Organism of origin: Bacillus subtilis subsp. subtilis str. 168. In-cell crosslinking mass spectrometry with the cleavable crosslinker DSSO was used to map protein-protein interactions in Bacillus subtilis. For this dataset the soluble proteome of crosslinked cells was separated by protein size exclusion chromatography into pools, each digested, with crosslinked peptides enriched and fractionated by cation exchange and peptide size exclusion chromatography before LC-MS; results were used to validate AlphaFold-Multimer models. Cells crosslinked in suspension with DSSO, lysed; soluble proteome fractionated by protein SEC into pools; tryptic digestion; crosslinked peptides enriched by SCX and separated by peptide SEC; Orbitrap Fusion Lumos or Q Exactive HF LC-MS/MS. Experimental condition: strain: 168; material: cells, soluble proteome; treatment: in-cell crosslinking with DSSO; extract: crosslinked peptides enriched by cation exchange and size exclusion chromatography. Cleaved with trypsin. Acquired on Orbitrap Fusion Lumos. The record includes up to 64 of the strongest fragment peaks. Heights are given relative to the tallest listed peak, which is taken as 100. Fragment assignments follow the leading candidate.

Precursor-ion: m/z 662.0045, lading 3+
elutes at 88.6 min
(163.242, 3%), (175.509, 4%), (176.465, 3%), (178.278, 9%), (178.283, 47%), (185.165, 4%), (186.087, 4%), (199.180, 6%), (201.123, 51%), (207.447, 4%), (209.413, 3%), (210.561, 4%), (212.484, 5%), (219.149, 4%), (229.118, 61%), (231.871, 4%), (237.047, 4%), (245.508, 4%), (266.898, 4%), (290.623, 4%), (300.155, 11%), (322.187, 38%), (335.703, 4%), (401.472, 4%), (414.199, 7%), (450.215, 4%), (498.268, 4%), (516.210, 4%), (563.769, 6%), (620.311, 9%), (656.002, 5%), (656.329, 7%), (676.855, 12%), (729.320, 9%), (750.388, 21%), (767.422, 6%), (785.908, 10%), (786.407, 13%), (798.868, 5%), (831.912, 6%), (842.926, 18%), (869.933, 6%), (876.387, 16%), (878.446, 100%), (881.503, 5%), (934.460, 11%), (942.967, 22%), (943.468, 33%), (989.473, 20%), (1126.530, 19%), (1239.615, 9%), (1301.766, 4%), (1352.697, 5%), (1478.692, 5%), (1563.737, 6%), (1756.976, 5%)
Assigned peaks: 878.446 -> y14++, 229.118 -> b2, 201.123 -> a2, 322.187 -> y2, 943.468 -> y15++ isotope, 942.967 -> y15++, 750.388 -> y11++, 989.473 -> y7, 1126.530 -> y8, 842.926 -> y13++, 876.387 -> y6, 786.407 -> y12++ isotope, 676.855 -> y10++, 300.155 -> b3, 934.460 -> y15-NH3++, 785.908 -> y12++, 729.320 -> y5, 620.311 -> y9++, 1239.615 -> y9, 656.329 -> p-NH3+++, 414.199 -> b4, 563.769 -> y8++, 869.933 -> y14-NH3++, 831.912 -> b14++, 1352.697 -> y10, 656.002 -> p-H2O+++, 498.268 -> b9++, 186.087 -> internal AN
Match: VEANAFLLHIFYEDFR
Estimated confidence: almost certain, 99%
Modifications: none; Precursor mass error: +1.3 ppm; Explained intensity: 76%; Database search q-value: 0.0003; Protein: Molybdopterin-synthase adenylyltransferase (moeB, O31702); Protein positions: 294-309; Precursor neutral mass: 1982.992 Da